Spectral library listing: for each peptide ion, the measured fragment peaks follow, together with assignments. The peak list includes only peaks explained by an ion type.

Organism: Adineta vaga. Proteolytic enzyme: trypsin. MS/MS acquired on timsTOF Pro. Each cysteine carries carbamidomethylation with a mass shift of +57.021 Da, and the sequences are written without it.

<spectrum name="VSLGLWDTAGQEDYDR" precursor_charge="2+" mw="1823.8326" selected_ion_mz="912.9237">
<mz_array>282.183 290.148 339.205 357.216 371.229 442.304 452.286 453.214 470.298 568.241 628.382 638.370 656.379 678.280 679.275 697.285 734.815 771.402 819.878 854.447 872.453 882.359 903.915 925.485 943.487 953.397 1054.442 1169.471 1355.556 1356.551</mz_array>
<intensity_array>0.096 0.096 0.168 0.282 0.372 0.498 0.102 0.230 0.425 0.143 0.239 0.113 0.641 0.181 0.103 0.344 0.160 0.223 0.448 0.110 0.245 1.000 0.298 0.103 0.163 0.679 0.721 0.709 0.322 0.338</intensity_array>
<label>"b3-H2O" "y2" "b4-H2O" "b4" "int SLGL" "a5" "b5-H2O" "y3" "b5" "y4" "a6" "b6-H2O" "b6" "y11 2+" "y5-H2O" "y5" "y12 2+" "b7" "y14 2+" "b8-H2O" "b8" "y7" "prec-H2O 2+" "b9-H2O" "b9" "y8" "y9" "y10" "y11" "y11 iso1"</label>
</spectrum>
Confidence: 0.99

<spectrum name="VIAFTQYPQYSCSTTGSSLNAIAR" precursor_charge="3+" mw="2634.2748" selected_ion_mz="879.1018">
<mz_array>284.196 299.171 359.240 430.282 431.270 495.269 532.320 540.244 544.322 636.243 642.368 657.403 660.370 744.436 795.437 805.419 806.420 823.435 831.472 870.487 871.461 888.488 897.918 906.933 920.490 988.467 988.971 989.539 1048.550 1090.588 1177.618 1211.594</mz_array>
<intensity_array>0.173 0.086 0.083 0.177 0.132 0.112 0.086 0.087 0.261 0.147 0.109 0.257 0.354 0.375 0.086 0.131 0.135 0.631 0.378 0.115 0.080 1.000 0.096 0.369 0.112 0.087 0.190 0.631 0.273 0.195 0.275 0.088</intensity_array>
<label>"b3" "int LNA" "y3" "y4" "b4" "y10 2+" "b5" "int FTQY" "y5" "int PQYSC" "b6-H2O" "y6" "b6" "y7" "a7" "b7-H2O" "b7-NH3" "b7" "y8" "y9-H2O" "y9-NH3" "y9" "y17-H2O 2+" "y17 2+" "b8" "y18 2+" "y18 2+ iso1" "y10" "b9" "y11" "y12" "b10"</label>
</spectrum>
Confidence: 0.99

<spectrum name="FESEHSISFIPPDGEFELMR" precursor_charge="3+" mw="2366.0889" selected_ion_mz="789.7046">
<mz_array>441.174 523.740 547.252 547.753 587.268 589.285 595.781 630.261 695.348 717.284 830.365 881.422 899.393 917.400 978.435 996.450 1046.447 1064.474 1093.502 1177.549 1190.552</mz_array>
<intensity_array>0.015 0.021 0.050 0.050 0.026 0.017 1.000 0.027 0.027 0.034 0.039 0.035 0.041 0.061 0.015 0.022 0.028 0.148 0.097 0.213 0.138</intensity_array>
<label>"int SEHS" "b9-H2O 2+" "y9 2+" "y9 2+ iso1" "y10-NH3 2+" "b10 2+" "y10 2+" "b5" "y5" "b6" "b7" "y7" "b8-H2O" "b8" "y8-H2O" "y8" "b9-H2O" "b9" "y9" "b10" "y10"</label>
</spectrum>
Confidence: 0.99